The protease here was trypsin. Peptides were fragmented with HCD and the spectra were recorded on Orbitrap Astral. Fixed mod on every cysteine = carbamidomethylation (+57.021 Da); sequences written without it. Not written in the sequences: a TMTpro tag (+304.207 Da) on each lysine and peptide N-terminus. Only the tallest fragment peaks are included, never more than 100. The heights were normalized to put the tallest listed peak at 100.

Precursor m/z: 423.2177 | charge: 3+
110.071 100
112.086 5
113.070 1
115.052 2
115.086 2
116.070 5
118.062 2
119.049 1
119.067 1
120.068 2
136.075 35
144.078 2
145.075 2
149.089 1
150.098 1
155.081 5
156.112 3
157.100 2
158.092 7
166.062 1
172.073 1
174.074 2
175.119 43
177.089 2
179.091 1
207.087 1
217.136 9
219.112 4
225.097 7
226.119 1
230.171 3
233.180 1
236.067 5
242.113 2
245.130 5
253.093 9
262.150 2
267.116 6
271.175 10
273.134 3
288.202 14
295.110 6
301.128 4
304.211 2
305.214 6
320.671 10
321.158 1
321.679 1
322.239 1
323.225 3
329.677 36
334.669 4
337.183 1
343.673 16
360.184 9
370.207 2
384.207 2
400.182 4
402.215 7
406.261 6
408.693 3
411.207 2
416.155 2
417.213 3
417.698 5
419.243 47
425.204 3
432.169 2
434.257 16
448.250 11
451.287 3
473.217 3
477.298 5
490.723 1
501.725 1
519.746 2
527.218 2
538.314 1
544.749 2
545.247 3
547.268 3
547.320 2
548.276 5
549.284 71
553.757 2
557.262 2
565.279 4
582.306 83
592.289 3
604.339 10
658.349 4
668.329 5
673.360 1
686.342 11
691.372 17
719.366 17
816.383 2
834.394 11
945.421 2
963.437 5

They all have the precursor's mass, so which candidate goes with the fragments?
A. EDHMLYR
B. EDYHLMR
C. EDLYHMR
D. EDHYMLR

Select D (EDHYMLR). Matches (b and y ions) = 11 for A, 10 for B, 8 for C and 15 for D.

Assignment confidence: almost certain, 99%
Assignments:
  110.071 imm(H)
  112.086 imm(R-NH3)
  136.075 imm(Y)
  158.092 y_1-NH3
  175.119 y_1
  217.136 internal-ML-CO
  225.097 internal-DH-CO
  245.130 internal-ML
  253.093 internal-DH
  267.116 internal-YM-CO
  271.175 y_2-NH3
  273.134 internal-HY-CO
  288.202 y_2
  295.110 internal-YM
  301.128 internal-HY
  305.214 whole tag
  334.669 b_3-H2O++
  343.673 b_3++
  360.184 y_5++
  402.215 y_3-NH3
  406.261 a_1
  408.693 y_6-H2O++
  416.155 internal-DHY
  417.213 p-H2O+++
  417.698 y_6++
  419.243 y_3
  425.204 b_4++
  432.169 internal-HYM
  434.257 b_1
  490.723 b_5++
  547.268 b_6++
  549.284 b_2
  565.279 y_4-NH3
  582.306 y_4
  658.349 a_3
  668.329 b_3-H2O
  686.342 b_3
  719.366 y_5
  816.383 y_6-H2O
  834.394 y_6